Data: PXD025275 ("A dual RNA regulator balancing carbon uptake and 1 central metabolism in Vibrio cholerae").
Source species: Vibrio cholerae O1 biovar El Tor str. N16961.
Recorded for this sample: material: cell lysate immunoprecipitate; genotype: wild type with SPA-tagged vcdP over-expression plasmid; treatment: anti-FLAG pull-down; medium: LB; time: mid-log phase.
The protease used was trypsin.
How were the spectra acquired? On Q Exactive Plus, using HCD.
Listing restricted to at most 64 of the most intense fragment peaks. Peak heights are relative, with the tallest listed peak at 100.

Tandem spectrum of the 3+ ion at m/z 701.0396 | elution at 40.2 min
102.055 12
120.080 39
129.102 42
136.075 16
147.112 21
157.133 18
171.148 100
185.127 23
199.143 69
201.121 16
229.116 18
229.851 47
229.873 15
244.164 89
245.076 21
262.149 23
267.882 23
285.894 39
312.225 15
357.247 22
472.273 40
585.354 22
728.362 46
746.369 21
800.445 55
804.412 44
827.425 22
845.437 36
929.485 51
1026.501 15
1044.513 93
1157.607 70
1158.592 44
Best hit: VVLMSDTVVLDESQLDLPK (confidence 99%)
Modified residues: none | Precursor error: -2.6 ppm | Bonds covered: 13 of 18 | Protein match: Sigma-54 dependent transcriptional regulator (VC_0665, Q9KU59) | Protein positions: 366-384 | Organism: Vibrio cholerae | Neutral mass: 2100.097 Da | Order taken from the database: M4-T7, S13-Q14
Identified fragments: 147.112 y1; 244.164 y2; 357.247 y3; 472.273 y4; 585.354 y5; 800.445 y7; 929.485 y8; 1044.513 y9; 1157.607 y10; 199.143 b2; 312.225 b3; 746.369 b7; 845.437 b8; 129.102 y1-18; 1026.501 y9-18; 728.362 b7-18; 827.425 b8-18; 171.148 a2; 201.121 int TV; 229.116 int LD; 245.076 int DE; 102.055 imm. E